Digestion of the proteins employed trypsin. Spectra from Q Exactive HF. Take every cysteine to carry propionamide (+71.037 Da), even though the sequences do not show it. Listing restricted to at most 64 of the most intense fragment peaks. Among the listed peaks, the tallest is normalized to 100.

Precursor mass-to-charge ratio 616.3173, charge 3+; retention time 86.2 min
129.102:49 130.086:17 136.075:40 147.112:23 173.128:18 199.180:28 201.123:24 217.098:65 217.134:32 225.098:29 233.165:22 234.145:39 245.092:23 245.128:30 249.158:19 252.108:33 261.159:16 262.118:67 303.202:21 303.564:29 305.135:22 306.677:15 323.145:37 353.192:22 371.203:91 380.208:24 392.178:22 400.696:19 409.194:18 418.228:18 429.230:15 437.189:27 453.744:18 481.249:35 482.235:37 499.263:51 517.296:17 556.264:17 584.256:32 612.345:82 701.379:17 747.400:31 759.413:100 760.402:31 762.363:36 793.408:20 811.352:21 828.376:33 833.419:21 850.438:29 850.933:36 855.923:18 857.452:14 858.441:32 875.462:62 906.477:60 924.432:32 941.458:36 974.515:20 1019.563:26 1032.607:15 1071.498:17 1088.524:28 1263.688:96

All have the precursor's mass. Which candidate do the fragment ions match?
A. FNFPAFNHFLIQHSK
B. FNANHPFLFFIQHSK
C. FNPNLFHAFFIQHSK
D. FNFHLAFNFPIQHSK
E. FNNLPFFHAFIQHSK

(B)
The matched b and y ions number 11 for A, 19 for B, 16 for C, 11 for D and 13 for E.

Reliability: 99%
Marked peaks:
129.102 y1-H2O
130.086 y1-NH3
147.112 y1
217.134 internal PF-CO
225.098 internal HS
233.165 internal FL-CO
234.145 y2
245.092 b2-NH3
245.128 internal PF
252.108 internal NH
261.159 internal FL
262.118 b2
306.677 y5 2+
323.145 internal ANH
353.192 y3-H2O
371.203 y3
380.208 y6 2+
437.189 internal NANH
453.744 y7 2+
481.249 y4-H2O
482.235 y4-NH3
499.263 y4
556.264 a5
584.256 b5
612.345 y5
759.413 y6
793.408 y13 2+
811.352 b7-NH3
828.376 b7
850.438 y14 2+
850.933 y14 2+ isotope
906.477 y7
924.432 b8-NH3
941.458 b8
1019.563 y8
1071.498 b9-NH3
1088.524 b9
1263.688 y10
Likely also present: LGFSEVELVQMVVDGVK (3+), giving y3 303.202, y4 418.228, y5 517.296, y7 747.400, b7 762.363, y8 875.462, b9 974.515